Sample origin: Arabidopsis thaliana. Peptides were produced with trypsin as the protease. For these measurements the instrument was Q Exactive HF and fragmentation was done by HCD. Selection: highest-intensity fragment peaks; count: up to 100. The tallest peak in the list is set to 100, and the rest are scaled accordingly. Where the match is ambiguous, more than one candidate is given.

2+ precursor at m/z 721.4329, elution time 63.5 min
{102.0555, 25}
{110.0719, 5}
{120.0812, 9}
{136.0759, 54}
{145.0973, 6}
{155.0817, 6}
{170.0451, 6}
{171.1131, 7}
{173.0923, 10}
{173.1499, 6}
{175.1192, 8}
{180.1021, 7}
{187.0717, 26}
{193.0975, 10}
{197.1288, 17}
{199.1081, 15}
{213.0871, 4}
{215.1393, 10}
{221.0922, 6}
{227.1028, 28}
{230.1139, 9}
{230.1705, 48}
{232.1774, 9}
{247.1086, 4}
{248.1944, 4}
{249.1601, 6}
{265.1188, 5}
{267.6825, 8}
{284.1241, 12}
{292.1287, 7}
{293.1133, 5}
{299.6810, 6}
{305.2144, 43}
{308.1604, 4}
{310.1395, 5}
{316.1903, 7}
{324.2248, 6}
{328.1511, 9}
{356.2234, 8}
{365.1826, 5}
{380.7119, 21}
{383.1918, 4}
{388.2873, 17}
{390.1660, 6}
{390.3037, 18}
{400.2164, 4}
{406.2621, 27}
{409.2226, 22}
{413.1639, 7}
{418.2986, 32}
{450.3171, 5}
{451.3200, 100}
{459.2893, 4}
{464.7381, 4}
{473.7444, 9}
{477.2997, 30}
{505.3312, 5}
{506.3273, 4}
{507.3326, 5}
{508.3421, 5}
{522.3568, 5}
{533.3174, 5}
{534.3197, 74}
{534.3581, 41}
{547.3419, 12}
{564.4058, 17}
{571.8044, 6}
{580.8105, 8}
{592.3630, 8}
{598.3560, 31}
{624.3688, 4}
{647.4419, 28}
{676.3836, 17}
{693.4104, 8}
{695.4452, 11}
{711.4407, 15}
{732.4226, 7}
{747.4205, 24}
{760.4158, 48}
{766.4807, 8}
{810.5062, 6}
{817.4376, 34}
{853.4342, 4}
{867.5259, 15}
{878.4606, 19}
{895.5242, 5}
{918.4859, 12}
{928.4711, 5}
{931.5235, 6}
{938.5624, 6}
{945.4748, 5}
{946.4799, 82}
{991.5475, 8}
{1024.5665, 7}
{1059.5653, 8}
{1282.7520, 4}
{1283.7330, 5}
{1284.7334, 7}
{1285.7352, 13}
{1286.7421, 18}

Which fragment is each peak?
imm E 102.0555; intact tag 305.2144; a1 390.3037; b1 418.2986; y1 451.3200; b2 547.3419; y2 564.4058; b3 676.3836; y3 695.4452; b4 747.4205; y4 766.4807; b5 878.4606; y5 895.5242; b6 991.5475; y6 1024.5665

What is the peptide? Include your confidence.
#1 (+304.21)-IEEAMLK(+304.21) | high

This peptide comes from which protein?
Uncharacterized protein (At3g53560, A0A384KTJ9), residues 270 to 276 (shared; other genes: 2).

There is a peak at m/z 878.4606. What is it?
The peak at m/z 878.4606 is the ion b5, which here means the first 5 residues (IEEAM), charge 1+.